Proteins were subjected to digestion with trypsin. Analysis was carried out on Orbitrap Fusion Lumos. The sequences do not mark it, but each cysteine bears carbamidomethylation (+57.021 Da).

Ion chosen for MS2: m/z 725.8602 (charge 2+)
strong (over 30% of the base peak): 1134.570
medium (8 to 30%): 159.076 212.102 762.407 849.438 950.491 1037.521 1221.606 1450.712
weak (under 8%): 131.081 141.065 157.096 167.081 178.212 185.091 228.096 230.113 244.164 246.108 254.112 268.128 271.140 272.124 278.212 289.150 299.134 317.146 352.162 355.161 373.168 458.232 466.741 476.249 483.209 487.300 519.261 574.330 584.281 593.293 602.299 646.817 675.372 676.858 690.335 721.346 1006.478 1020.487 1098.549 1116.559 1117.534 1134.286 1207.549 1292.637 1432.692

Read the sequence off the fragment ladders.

Precursor: m/z 725.8602; charge: 2+; neutral mass: 1449.706 Da.

y ions: C-terminus first, starting mass water plus a proton (19.018):
y2 244.164: +225.146 = perhaps K + P (order unknown)
y4 487.300: +243.136 = perhaps D + K, or R + S (order unknown)
y5 574.330: +87.030 = S
y6 675.372: +101.042 = T
y7 762.407: +87.035 = S
y8 849.438: +87.031 = S
y9 950.491: +101.053 = T
y10 1037.521: +87.030 = S
y11 1134.570: +97.049 = P
y12 1221.606: +87.036 = S
y13 1292.637: +71.031 = A
Subtracting the last y ion from MH+: 158.08 = perhaps A + S, or G + T (order unknown)

b ions in order from the N-terminus, measured from a proton (1.007):
b2 159.076: +158.069 = perhaps A + S, or G + T (order unknown)
b3 230.113: +71.037 = A
b4 317.146: +87.033 = S
b ion 1207.549: +890.403 = a gap that this step does not resolve
From the final b ion to the whole peptide (MH+ minus water): 225.15 = perhaps K + P (order unknown)

From these steps alone: {158.069}ASPSTSSTS{243.136}{225.146}.

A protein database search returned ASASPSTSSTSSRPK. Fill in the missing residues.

Gap 158.069 -> AS (158.069)
Gap 243.136 -> SR (243.133)
Gap 225.146 -> PK (225.148)
Total: 1449.706 Da calculated, 1449.706 Da from the precursor.

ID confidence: very strong
Peaks accounted for: 131.081: a2, 141.065: b2-H2O, 157.096: int. SP-CO, 159.076: b2, 167.081: int. SP-H2O, 185.091: int. SP, 212.102: b3-H2O, 228.096: int. SAS-H2O, 230.113: b3, 244.164: y2, 246.108: int. SAS, 254.112: int. SPS-H2O, 272.124: int. SPS, 289.150: a4, 299.134: b4-H2O, 317.146: b4, 373.168: int. SPST, 466.741: y9-H2O++, 487.300: y4, 519.261: y10++, 574.330: y5, 602.299: y12-H2O++, 646.817: y13++, 675.372: y6, 690.335: y14++, 762.407: y7, 849.438: y8, 950.491: y9, 1020.487: y10-NH3, 1037.521: y10, 1116.559: y11-H2O, 1117.534: y11-NH3, 1134.570: y11, 1207.549: b13, 1221.606: y12, 1292.637: y13, 1450.712: precursor